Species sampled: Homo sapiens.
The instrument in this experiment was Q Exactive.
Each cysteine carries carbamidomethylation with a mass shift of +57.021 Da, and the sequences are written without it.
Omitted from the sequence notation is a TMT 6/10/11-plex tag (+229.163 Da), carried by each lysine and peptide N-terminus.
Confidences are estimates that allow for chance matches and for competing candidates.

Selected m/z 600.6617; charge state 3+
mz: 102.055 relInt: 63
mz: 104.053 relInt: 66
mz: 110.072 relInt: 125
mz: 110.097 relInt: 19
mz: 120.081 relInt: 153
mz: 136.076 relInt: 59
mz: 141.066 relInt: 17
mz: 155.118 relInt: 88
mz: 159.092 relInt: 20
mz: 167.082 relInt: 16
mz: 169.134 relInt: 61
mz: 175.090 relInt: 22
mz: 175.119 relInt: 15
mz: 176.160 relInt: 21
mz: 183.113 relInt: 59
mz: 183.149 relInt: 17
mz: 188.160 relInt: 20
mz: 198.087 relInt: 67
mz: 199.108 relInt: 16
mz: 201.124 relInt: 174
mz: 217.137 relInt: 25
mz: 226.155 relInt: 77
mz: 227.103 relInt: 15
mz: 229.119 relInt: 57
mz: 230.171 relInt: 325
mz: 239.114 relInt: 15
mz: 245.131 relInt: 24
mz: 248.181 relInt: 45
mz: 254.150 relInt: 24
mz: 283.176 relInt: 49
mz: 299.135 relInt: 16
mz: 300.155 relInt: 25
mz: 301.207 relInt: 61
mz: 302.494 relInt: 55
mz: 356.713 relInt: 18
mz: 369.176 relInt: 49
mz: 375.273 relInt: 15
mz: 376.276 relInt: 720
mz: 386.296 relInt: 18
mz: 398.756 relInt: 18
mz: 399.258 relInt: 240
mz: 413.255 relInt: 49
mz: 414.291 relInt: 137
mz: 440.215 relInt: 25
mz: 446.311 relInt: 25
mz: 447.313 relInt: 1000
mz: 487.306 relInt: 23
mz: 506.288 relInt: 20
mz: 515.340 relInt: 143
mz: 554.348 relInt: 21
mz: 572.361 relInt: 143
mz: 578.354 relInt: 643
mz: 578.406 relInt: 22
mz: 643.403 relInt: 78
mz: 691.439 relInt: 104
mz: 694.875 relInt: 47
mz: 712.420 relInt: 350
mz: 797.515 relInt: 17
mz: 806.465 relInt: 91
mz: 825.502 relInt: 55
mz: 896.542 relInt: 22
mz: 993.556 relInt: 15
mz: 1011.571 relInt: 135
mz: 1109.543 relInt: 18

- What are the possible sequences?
  * AITGAS(+79.97)LADIMAK (0.99)

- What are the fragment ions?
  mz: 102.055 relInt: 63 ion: n/a
mz: 104.053 relInt: 66 ion: Imm-M
mz: 110.072 relInt: 125 ion: n/a
mz: 110.097 relInt: 19 ion: n/a
mz: 120.081 relInt: 153 ion: n/a
mz: 136.076 relInt: 59 ion: n/a
mz: 141.066 relInt: 17 ion: n/a
mz: 155.118 relInt: 88 ion: n/a
mz: 159.092 relInt: 20 ion: n/a
mz: 167.082 relInt: 16 ion: n/a
mz: 169.134 relInt: 61 ion: n/a
mz: 175.090 relInt: 22 ion: n/a
mz: 175.119 relInt: 15 ion: n/a
mz: 176.160 relInt: 21 ion: n/a
mz: 183.113 relInt: 59 ion: n/a
mz: 183.149 relInt: 17 ion: n/a
mz: 188.160 relInt: 20 ion: n/a
mz: 198.087 relInt: 67 ion: n/a
mz: 199.108 relInt: 16 ion: n/a
mz: 201.124 relInt: 174 ion: internal DI-CO
mz: 217.137 relInt: 25 ion: internal IM-CO
mz: 226.155 relInt: 77 ion: n/a
mz: 227.103 relInt: 15 ion: n/a
mz: 229.119 relInt: 57 ion: internal DI
mz: 230.171 relInt: 325 ion: intact tag
mz: 239.114 relInt: 15 ion: n/a
mz: 245.131 relInt: 24 ion: internal IM
mz: 248.181 relInt: 45 ion: n/a
mz: 254.150 relInt: 24 ion: n/a
mz: 283.176 relInt: 49 ion: n/a
mz: 299.135 relInt: 16 ion: n/a
mz: 300.155 relInt: 25 ion: internal LAD
mz: 301.207 relInt: 61 ion: b1
mz: 302.494 relInt: 55 ion: n/a
mz: 356.713 relInt: 18 ion: n/a
mz: 369.176 relInt: 49 ion: n/a
mz: 375.273 relInt: 15 ion: n/a
mz: 376.276 relInt: 720 ion: y1
mz: 386.296 relInt: 18 ion: a2
mz: 398.756 relInt: 18 ion: n/a
mz: 399.258 relInt: 240 ion: n/a
mz: 413.255 relInt: 49 ion: n/a
mz: 414.291 relInt: 137 ion: b2
mz: 440.215 relInt: 25 ion: n/a
mz: 446.311 relInt: 25 ion: n/a
mz: 447.313 relInt: 1000 ion: y2
mz: 487.306 relInt: 23 ion: n/a
mz: 506.288 relInt: 20 ion: n/a
mz: 515.340 relInt: 143 ion: b3
mz: 554.348 relInt: 21 ion: b4-H2O
mz: 572.361 relInt: 143 ion: b4
mz: 578.354 relInt: 643 ion: y3
mz: 578.406 relInt: 22 ion: n/a
mz: 643.403 relInt: 78 ion: b5
mz: 691.439 relInt: 104 ion: y4
mz: 694.875 relInt: 47 ion: n/a
mz: 712.420 relInt: 350 ion: b6-H3PO4
mz: 797.515 relInt: 17 ion: n/a
mz: 806.465 relInt: 91 ion: y5
mz: 825.502 relInt: 55 ion: b7-H3PO4
mz: 896.542 relInt: 22 ion: b8-H3PO4
mz: 993.556 relInt: 15 ion: n/a
mz: 1011.571 relInt: 135 ion: b9-H3PO4
mz: 1109.543 relInt: 18 ion: b9

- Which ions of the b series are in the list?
  b1, b2, b3, b4, b5 and b9.

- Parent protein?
  Large ribosomal subunit protein eL24 (RPL24, P83731), residues 81 to 93.

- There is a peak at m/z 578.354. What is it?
  The peak at m/z 578.354 comes from y3, that is, the last 3 residues (MAK), charge 1+.

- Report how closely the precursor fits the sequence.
  The error is -2.1 ppm, given a calculated m/z of 600.6629.